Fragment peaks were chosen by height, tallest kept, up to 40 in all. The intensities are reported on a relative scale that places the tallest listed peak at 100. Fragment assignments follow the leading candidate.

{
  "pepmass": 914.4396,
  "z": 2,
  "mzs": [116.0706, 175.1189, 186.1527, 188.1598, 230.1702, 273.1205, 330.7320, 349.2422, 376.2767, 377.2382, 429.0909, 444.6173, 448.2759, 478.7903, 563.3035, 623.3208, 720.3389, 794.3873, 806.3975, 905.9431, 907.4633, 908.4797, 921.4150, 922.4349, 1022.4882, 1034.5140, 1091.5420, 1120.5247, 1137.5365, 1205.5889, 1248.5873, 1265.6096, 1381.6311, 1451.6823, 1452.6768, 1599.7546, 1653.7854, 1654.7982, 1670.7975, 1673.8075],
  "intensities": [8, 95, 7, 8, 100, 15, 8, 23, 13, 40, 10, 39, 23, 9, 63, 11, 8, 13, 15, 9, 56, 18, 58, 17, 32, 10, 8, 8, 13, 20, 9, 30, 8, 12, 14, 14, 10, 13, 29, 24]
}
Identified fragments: 175.1189 y1, 230.1702 tag ion, 273.1205 y2-NH3, 349.2422 a1, 377.2382 b1, 448.2759 b2, 563.3035 b3, 623.3208 y5, 720.3389 y6-NH3, 794.3873 y7, 806.3975 b5, 905.9431 parent-NH3(2+), 907.4633 y8, 921.4150 b6, 1022.4882 y9, 1034.5140 b7, 1091.5420 b8, 1137.5365 y10, 1205.5889 b9, 1653.7854 b13, 1654.7982 b13+i
Proposed sequence: [+229.1629]-FADQDDIGNVSFDR [0.99]
Modifications: a TMT 6/10/11-plex tag on the N-terminus | Chemical formula: C76[13C]4H119N20[15N]O28 | Calculated monoisotopic mass: 1826.8638 Da | Precursor mass error: +0.5 ppm | Share of listed intensity explained: 69% | Bond coverage: 10 of 13 | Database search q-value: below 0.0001 | Protein: Protein phosphatase 6, regulatory subunit 3 (Ppp6r3, A0ABK0LZ23) | Position in protein: 569-582 | Taxon: Rattus norvegicus | Measured neutral mass: 1826.865 Da

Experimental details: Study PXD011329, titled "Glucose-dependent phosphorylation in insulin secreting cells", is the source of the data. The sample comes from Rattus norvegicus. Digested with trypsin. Tandem mass spectra were obtained on LTQ Orbitrap Elite.